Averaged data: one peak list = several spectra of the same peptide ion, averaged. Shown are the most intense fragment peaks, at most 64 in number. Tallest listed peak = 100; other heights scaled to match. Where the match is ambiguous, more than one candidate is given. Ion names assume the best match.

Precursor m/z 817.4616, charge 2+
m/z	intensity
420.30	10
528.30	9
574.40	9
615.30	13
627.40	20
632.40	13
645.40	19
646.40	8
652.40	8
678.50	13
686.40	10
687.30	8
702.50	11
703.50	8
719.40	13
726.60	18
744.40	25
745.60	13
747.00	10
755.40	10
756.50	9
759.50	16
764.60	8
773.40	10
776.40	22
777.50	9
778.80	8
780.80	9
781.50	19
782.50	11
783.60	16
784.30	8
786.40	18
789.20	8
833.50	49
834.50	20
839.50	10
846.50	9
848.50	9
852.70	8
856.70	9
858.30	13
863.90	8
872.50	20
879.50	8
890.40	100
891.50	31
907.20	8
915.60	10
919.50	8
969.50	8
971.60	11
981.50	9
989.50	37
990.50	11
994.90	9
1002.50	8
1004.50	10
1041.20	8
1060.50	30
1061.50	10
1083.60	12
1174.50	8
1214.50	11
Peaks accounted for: 420.30 = y4; 632.40 = y6; 719.40 = y7; 776.40 = y8; 833.50 = y9; 890.40 = y10; 989.50 = y11; 1060.50 = y12; 574.40 = b5; 645.40 = b6; 744.40 = b7; 915.60 = b10; 1002.50 = b11; 615.30 = y6-NH3; 627.40 = b6-H2O; 1083.60 = b12-H2O; 646.40 = b6 13C; 745.60 = b7 13C; 777.50 = y8 13C; 834.50 = y9 13C; 891.50 = y10 13C; 990.50 = y11 13C; 1061.50 = y12 13C
Best candidate: VTFLLAVGGGSVLDGTK, 0.99
Share of listed intensity explained: 53%; Backbone bonds with an ion: 8 of 16; Taxon: Escherichia coli

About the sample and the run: Source species: Escherichia coli. Fragmentation mode: CID. MS2 resolution: low (0.5 m/z tolerance).